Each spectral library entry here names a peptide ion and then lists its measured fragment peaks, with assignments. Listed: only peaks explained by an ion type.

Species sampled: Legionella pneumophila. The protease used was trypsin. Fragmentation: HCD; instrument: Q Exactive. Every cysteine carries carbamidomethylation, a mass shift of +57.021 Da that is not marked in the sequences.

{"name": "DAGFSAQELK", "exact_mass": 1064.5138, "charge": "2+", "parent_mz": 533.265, "MZ": [101.071,120.081,129.066,129.102,130.086,147.113,159.077,177.102,187.071,200.103,205.097,207.113,235.108,240.098,243.134,244.093,258.109,260.197,287.135,292.129,329.145,363.166,371.192,371.229,389.239,391.161,416.178,499.288,500.272,517.298,588.336,657.355,675.368,822.436,861.446,879.458], "I": [6,65,3,9,7,13,100,26,63,4,6,5,3,3,3,44,5,15,5,3,4,9,5,7,8,3,10,3,6,8,20,3,83,20,4,54], "label": ["Imm-Q","Imm-F","AG internal","y1-18","y1-17","y1","a2","GF-28 internal","b2","AQ internal","GF internal","FS-28 internal","FS internal","QE-18 internal","EL internal","b3","QE internal","y2","SAQ internal","GFS internal","AQE internal","a4","QEL internal","y3-18","y3","b4","SAQE internal","y4-18","y4-17","y4","y5","y6-18","y6","y7","y8-18","y8"]}
Match confidence: 0.99

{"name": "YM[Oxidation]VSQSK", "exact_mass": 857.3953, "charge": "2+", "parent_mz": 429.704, "MZ": [101.071,129.102,130.086,136.076,147.113,216.098,216.134,234.145,247.107,297.156,311.106,315.166,344.193,345.177,362.203,397.706,402.199,410.175,449.236,530.294,548.304,631.341,695.340], "I": [7,20,7,100,8,4,4,16,13,4,23,3,3,5,5,23,2,3,29,6,65,18,21], "label": ["Imm-Q","y1-18","y1-17","Imm-Y","y1","SQ internal","y2-18","y2","b2-64","VSQ-18 internal","b2","VSQ internal","y3-18","y3-17","y3","p-64(2+)","VSQS internal","b3","y4","y5-18","y5","y6-64","y6"]}
Match confidence: 0.99

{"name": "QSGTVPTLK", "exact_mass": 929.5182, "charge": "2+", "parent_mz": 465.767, "MZ": [101.071,129.102,130.086,147.113,181.097,188.103,198.087,199.071,199.108,216.098,242.186,260.197,294.181,312.192,356.157,357.140,361.245,440.287,455.225,456.762,458.298,557.366,653.326,658.414,697.425,715.436,766.410,802.468], "I": [9,16,13,24,7,8,10,8,5,6,3,17,8,3,3,19,9,16,12,38,100,20,8,6,3,23,5,10], "label": ["a1","y1-18","y1-17","y1","PT-18 internal","a2","b2-18","b2-17","PT internal","b2","y2-18","y2","PTL-18 internal","PTL internal","b4-18","b4-17","y3","y4-18","b5-18","p-18(2+)","y4","y5","b7-18","y6","y7-18","y7","b8-18","y8"]}
Match confidence: 0.99

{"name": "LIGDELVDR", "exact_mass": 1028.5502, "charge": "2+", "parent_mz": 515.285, "MZ": [102.055,143.118,171.113,175.119,199.181,215.139,227.175,243.134,284.197,290.146,302.098,389.215,415.182,502.299,613.331,631.341,728.365,746.369,803.390,916.474], "I": [2,7,4,17,75,8,13,5,2,2,2,4,4,9,2,18,3,5,100,9], "label": ["Imm-E","IG-28 internal","IG internal","y1","a2","EL-28 internal","b2","EL internal","b3","y2","GDE internal","y3","IGDE internal","y4","y5-18","y5","y6-18","y6","y7","y8"]}
Match confidence: 0.99